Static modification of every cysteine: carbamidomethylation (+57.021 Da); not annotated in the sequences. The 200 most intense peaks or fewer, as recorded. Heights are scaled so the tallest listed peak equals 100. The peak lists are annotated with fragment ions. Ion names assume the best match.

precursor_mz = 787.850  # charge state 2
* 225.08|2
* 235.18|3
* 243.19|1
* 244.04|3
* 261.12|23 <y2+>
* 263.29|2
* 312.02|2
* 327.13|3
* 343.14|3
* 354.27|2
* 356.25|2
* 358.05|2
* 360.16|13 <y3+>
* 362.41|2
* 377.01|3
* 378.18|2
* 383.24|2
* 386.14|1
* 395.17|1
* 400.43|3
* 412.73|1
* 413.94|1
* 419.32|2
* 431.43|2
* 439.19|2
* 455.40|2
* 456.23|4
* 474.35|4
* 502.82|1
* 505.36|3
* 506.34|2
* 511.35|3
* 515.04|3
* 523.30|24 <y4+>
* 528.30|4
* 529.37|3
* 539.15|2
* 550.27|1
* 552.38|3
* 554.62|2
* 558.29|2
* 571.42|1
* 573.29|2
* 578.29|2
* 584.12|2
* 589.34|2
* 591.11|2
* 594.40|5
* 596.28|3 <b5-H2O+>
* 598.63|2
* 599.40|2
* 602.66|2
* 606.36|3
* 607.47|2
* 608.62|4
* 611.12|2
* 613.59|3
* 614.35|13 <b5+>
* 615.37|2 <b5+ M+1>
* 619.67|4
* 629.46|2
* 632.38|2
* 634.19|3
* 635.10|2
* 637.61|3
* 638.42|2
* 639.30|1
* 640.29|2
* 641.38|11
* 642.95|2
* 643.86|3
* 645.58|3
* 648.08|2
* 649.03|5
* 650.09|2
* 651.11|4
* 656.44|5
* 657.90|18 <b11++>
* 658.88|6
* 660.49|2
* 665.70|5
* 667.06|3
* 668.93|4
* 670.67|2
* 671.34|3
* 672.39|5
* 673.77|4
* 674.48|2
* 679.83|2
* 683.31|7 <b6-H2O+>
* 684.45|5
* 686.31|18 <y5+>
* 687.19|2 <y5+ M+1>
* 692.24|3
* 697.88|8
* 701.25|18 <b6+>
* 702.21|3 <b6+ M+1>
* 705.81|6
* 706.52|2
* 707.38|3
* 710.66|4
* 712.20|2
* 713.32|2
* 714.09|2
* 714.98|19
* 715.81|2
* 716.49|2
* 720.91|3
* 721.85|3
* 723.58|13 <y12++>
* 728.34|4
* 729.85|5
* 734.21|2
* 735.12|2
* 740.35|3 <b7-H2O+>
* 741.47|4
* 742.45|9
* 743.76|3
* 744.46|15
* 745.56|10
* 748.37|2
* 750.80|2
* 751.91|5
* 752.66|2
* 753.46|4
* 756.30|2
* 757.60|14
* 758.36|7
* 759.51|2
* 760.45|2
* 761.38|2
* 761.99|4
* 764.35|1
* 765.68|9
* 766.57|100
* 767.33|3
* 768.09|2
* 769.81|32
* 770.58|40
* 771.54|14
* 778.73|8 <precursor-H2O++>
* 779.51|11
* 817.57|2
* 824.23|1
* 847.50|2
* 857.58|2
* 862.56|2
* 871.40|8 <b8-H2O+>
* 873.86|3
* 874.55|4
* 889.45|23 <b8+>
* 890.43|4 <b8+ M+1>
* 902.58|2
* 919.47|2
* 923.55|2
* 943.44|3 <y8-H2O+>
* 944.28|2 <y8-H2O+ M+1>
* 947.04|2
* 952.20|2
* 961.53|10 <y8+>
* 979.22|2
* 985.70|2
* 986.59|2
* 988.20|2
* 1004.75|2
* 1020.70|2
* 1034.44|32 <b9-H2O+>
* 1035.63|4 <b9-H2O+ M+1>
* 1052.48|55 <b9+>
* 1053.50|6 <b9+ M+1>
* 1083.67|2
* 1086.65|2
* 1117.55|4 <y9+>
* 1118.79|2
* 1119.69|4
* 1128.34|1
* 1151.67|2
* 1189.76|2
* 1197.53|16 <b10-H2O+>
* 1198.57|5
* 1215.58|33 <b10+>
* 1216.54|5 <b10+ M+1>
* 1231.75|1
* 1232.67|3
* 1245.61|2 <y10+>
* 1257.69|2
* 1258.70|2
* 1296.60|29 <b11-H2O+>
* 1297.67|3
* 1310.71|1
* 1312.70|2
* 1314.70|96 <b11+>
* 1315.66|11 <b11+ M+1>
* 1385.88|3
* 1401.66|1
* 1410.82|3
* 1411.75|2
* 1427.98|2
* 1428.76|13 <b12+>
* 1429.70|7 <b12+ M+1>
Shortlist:
1) EEAQRSGMYYVNQ | 99%
Elemental formula: C66H99N19O24S
Calculated monoisotopic mass: 1573.6831 Da
Intensity explained: 44%
Cleavages seen: 10 of 12
Protein match: Small ribosomal subunit protein uS2 (rpsB, P21464)
Organism: Bacillus subtilis
Observed mass: 1573.685 Da
Termini: one end was not made by the enzyme
Residues the ladder does not order: E2-A3, G7-M8

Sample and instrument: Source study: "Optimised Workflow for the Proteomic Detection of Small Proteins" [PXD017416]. The sample analysed here came from Bacillus subtilis subsp. subtilis str. 168. Digestion was done with trypsin. Method used for fragmentation: CID. MS2 resolution: low (0.5 m/z tolerance).